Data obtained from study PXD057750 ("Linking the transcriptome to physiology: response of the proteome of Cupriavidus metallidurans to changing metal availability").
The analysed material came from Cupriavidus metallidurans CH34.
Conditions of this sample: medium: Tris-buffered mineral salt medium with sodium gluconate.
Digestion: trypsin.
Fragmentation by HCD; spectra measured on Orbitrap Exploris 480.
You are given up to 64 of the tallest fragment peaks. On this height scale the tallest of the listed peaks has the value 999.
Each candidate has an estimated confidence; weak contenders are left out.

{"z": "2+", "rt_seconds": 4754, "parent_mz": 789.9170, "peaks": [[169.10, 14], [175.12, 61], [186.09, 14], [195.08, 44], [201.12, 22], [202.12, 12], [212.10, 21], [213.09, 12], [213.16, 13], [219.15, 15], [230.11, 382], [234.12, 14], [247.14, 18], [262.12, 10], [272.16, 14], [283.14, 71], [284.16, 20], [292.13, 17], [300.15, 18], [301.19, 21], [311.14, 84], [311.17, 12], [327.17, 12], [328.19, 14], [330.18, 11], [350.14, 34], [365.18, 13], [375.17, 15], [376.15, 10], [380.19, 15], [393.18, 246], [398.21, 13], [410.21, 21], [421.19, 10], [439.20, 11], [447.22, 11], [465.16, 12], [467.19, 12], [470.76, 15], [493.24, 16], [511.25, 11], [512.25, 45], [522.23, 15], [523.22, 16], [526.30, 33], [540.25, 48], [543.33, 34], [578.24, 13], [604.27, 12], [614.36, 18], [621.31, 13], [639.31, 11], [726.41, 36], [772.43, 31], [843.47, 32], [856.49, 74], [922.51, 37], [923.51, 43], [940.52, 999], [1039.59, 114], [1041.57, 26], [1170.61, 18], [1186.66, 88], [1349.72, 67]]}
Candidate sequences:
1) TQYFVPAGTAPASLR (prob. 99%)
Calculated monoisotopic mass: 1577.8202 Da
Precursor mass error: -0.5 ppm
Share of listed intensity explained: 85%
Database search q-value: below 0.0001
Precursor neutral mass: 1577.819 Da
Identified fragments: y1 = 175.12, y5 = 543.33, y6 = 614.36, y8 = 772.43, y9 = 843.47, y10 = 940.52, y10 2+ = 470.76, y11 = 1039.59, y12 = 1186.66, y13 = 1349.72, b2 = 230.11, b3 = 393.18, b4 = 540.25, b5 = 639.31, y5-NH3 = 526.30, y10-H2O = 922.51, b2-H2O = 212.10, b2-NH3 = 213.09, b3-H2O = 375.17, b3-NH3 = 376.15, b4-H2O = 522.23, b4-NH3 = 523.22, b5-H2O = 621.31, a2 = 202.12, a3 = 365.18, a4 = 512.25, int PA = 169.10, int SL = 201.12, int FV-CO = 219.15, int FV = 247.14, int ASL = 272.16, int YF-CO = 283.14, int QY = 292.13, int YF = 311.14, int PAGT = 327.17, int PAGTA = 398.21, int YFV = 410.21, int QYF = 439.20, y10-H2O 13C = 923.51